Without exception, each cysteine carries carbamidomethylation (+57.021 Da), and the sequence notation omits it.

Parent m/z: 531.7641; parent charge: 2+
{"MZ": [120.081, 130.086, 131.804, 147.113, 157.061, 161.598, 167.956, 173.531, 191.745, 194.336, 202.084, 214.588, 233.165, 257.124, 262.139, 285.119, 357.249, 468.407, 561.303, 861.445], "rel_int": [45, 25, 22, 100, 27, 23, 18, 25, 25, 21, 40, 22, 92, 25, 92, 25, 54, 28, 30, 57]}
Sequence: SNTAQWLDK, probability 0.99
PTMs: none | Formula: C46H71N13O16 | Theoretical neutral mass: 1061.5142 Da | Matched intensity: 46% | Backbone bonds with an ion: 4 of 8 | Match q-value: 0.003 | Order taken from the database: S1-N2, T3-Q5, W6-L7
Ion assignments: 147.113 -> y1 | 262.139 -> y2 | 561.303 -> y4 | 861.445 -> y7 | 202.084 -> b2 | 130.086 -> y1-17 | 285.119 -> b3-18

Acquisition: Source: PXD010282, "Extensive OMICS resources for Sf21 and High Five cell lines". The study covers Spodoptera frugiperda and Trichoplusia ni. Recorded for this sample: strain: High Five; material: cells; extract: tryptic peptides, high pH reversed-phase prefractionated; method: MaxQuant Andromeda peak list, HCD FTMS. Digestion was done with trypsin. Fragment peaks have been charge-reduced to 1+ wherever their charge could be determined.